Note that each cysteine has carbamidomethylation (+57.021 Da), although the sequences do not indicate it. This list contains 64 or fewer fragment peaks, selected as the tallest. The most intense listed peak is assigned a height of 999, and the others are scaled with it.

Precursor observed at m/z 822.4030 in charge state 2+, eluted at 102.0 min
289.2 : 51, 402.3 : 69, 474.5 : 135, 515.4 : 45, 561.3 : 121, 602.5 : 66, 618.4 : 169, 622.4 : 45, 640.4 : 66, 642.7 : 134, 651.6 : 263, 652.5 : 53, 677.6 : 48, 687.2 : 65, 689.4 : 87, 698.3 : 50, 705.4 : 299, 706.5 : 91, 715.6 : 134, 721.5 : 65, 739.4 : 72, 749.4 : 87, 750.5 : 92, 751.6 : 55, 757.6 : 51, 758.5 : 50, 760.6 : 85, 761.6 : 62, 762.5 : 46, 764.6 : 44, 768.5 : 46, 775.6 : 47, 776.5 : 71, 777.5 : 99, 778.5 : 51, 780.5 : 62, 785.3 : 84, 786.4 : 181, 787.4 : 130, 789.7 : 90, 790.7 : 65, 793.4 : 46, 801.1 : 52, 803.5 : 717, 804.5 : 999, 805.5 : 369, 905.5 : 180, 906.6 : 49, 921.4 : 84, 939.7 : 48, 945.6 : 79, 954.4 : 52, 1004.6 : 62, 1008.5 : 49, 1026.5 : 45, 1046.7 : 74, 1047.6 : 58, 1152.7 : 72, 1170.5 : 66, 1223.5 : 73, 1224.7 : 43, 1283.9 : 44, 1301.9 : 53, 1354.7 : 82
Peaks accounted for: {"804.5": "y8", "805.5": "y8+i", "705.4": "y7", "905.5": "y9", "618.4": "y6", "474.5": "y4", "715.6": "y13(2+)", "561.3": "y5", "706.5": "y7+i", "921.4": "b8-H2O", "1152.7": "b11-H2O", "739.4": "b6", "640.4": "b5", "1170.5": "b11", "721.5": "b6-H2O", "1004.6": "y10", "906.6": "y9+i", "939.7": "b8", "1026.5": "b9", "622.4": "b5-H2O"}
Peptide: TLMM[+15.9949]FVTVSGSPTEK, 55% or TLM[+15.9949]MFVTVSGSPTEK, 40%
Localization is not certain.
Taxon: Homo sapiens
Neutral mass: 1642.791 Da

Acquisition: The sample is from Homo sapiens. Sample conditions: material: carotid atherosclerotic plaque tissue; clinical group: carotid atherosclerosis; method: SDS-PAGE in-gel tryptic digest, label-free LC-MS/MS; fraction: gel band 19. Enzyme used for proteolysis: trypsin. The peptide ions were fragmented by CID. MS2 resolution: low (0.5 m/z tolerance).